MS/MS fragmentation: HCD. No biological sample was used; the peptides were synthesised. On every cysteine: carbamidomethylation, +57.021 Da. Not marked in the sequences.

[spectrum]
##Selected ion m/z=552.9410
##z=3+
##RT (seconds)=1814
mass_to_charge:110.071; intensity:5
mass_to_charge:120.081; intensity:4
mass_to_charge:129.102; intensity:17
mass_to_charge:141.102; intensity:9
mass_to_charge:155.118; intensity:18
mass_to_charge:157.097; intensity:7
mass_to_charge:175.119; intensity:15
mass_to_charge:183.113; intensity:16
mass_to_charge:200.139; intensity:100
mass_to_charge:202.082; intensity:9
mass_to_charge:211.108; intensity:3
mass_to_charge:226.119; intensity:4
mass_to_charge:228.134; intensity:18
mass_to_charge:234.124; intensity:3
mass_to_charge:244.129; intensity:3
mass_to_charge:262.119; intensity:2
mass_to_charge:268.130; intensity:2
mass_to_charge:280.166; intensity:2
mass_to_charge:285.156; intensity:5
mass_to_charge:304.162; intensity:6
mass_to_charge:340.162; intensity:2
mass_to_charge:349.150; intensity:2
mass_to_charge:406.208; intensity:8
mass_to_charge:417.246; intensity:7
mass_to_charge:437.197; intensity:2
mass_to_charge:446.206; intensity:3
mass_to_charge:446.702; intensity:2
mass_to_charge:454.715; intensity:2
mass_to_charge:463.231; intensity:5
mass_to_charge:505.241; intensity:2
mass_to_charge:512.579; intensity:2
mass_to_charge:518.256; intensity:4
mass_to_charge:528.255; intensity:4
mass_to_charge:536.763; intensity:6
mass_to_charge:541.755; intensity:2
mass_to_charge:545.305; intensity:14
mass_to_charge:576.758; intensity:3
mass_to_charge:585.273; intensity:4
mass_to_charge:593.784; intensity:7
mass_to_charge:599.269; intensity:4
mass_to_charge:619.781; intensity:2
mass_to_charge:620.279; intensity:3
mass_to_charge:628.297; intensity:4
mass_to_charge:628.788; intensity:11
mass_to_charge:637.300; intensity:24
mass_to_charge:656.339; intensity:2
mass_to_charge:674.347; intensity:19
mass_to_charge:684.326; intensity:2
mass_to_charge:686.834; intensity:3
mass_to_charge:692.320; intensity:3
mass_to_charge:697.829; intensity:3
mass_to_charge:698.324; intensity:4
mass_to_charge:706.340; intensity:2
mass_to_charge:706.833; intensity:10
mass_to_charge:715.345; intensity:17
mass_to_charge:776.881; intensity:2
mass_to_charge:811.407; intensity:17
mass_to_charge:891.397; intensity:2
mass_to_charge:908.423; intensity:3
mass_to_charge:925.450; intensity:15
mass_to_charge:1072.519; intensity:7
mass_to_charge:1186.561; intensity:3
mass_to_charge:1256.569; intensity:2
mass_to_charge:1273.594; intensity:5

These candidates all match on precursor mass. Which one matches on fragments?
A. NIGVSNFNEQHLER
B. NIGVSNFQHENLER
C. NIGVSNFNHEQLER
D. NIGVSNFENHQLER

Answer: C (NIGVSNFNHEQLER).

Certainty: near certain
Assigned peaks:
110.07 → immonium H
120.08 → immonium F
129.10 → int. GV-CO
157.10 → int. GV
175.12 → y1
200.14 → a2
202.08 → int. SN
211.11 → b2-NH3
226.12 → int. GVS-H2O
228.13 → b2
234.12 → int. NF-CO
244.13 → int. GVS
262.12 → int. NF
268.13 → b3-NH3
285.16 → b3
304.16 → y2
349.15 → int. SNF
406.21 → y6++
417.25 → y3
454.72 → y7-NH3++
463.23 → y7++
528.26 → y8-NH3++
536.76 → y8++
545.31 → y4
585.27 → y9-NH3++
593.78 → y9++
628.30 → y10-H2O++
628.79 → y10-NH3++
637.30 → y10++
656.34 → y5-H2O
674.35 → y5
686.83 → y11++
706.34 → y12-H2O++
706.83 → y12-NH3++
715.35 → y12++
811.41 → y6
908.42 → y7-NH3
925.45 → y7
1072.52 → y8
1186.56 → y9
1256.57 → y10-NH3
1273.59 → y10